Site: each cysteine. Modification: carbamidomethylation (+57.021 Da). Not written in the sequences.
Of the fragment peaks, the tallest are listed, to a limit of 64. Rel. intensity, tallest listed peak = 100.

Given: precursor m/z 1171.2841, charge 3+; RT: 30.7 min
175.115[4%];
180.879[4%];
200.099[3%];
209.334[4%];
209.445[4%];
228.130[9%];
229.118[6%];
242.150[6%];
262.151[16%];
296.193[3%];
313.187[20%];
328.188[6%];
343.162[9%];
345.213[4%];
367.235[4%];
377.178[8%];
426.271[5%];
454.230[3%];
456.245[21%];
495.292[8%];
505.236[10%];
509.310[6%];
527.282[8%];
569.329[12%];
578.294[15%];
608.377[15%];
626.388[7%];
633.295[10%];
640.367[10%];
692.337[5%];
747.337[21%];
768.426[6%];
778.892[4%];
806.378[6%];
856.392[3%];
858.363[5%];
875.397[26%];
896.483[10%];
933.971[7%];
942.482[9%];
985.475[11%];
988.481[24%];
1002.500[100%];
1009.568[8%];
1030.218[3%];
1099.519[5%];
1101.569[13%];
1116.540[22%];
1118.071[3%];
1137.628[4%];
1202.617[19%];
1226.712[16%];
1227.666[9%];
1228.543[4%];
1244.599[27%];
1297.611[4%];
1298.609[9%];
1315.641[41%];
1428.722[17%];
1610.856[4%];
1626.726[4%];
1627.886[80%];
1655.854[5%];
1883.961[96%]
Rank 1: LWSGFDAQVIAQALKIDVQLAQQLQNQQDSR - 90%
Mods: none
Intensity explained: 50%
Cleavages seen: 14 of 30
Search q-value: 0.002
Cleavage: one end was not made by the enzyme
Fragment annotation:
y2	262.151
y3	377.178
y4	505.236
y5	633.295
y6	747.337
y7	875.397
y8	988.481
y9	1116.540
y10	1244.599
y11	1315.641
y12	1428.722
y13(2+)	778.892
y14	1655.854
y16	1883.961
y16(2+)	942.482
y7-NH3	858.363
y9-NH3	1099.519
y11-NH3	1298.609
y16-NH3(2+)	933.971
b15-H2O	1610.856
int(ID)	229.118
int(QL)	242.150
int(IAQ)	313.187
int(IDV)	328.188
int(DVQ)	343.162
int(IDVQ)	456.245

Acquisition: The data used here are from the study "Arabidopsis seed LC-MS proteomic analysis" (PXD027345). This sample is of Arabidopsis thaliana origin. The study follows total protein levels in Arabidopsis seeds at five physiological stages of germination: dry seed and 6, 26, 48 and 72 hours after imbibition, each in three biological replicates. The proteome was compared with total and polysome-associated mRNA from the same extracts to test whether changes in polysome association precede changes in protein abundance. Experimental condition: strain: Columbia-0; material: germinating seeds; genotype: wild type; extract: total protein, chloroform/methanol precipitation, tryptic digest. Cleavage enzyme: trypsin. Acquired on Q Exactive HF with HCD.